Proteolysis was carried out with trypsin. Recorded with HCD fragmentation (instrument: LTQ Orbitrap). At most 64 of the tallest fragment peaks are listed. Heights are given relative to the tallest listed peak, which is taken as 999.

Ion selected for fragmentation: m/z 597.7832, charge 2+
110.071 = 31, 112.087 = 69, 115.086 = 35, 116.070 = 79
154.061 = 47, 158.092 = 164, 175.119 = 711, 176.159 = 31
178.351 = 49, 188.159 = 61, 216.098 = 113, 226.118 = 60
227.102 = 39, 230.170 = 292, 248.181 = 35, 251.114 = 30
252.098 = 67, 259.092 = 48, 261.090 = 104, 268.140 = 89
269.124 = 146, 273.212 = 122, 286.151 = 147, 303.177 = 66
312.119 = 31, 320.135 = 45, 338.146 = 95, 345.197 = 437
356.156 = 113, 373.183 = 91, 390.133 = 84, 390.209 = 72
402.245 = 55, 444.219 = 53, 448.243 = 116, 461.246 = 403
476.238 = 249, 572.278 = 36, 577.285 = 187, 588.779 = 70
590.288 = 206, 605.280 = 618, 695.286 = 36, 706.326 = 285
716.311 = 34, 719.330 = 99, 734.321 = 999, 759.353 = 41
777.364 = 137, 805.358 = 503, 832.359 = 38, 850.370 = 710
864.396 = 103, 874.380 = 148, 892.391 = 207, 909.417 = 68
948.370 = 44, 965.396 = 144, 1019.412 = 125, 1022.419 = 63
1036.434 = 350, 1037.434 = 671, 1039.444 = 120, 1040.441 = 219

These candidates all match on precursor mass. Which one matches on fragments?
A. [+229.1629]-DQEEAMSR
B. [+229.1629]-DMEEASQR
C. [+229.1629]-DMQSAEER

Choice B, [+229.1629]-DMEEASQR. Matched b and y ions by option: 3 for A, 13 for B and 5 for C.

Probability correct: 99%
Annotation: y1 at 175.119, y2 at 303.177, y3 at 390.209, y4 at 461.246, y5 at 590.288, y6 at 719.330, y7 at 850.370, b1 at 345.197, b2 at 476.238, b3 at 605.280, b4 at 734.321, b5 at 805.358, b6 at 892.391, y1-NH3 at 158.092, y2-NH3 at 286.151, y3-NH3 at 373.183, y4-NH3 at 444.219, y5-H2O at 572.278, y7-H2O at 832.359, b4-H2O at 716.311, b6-H2O at 874.380, a2 at 448.243, a3 at 577.285, a4 at 706.326, a5 at 777.364, a6 at 864.396, precursor-H2O^2+ at 588.779, internal SQ at 216.098, internal EE at 259.092, internal ME at 261.090, internal MEE at 390.133, imm. R-NH3 at 112.087, intact tag at 230.170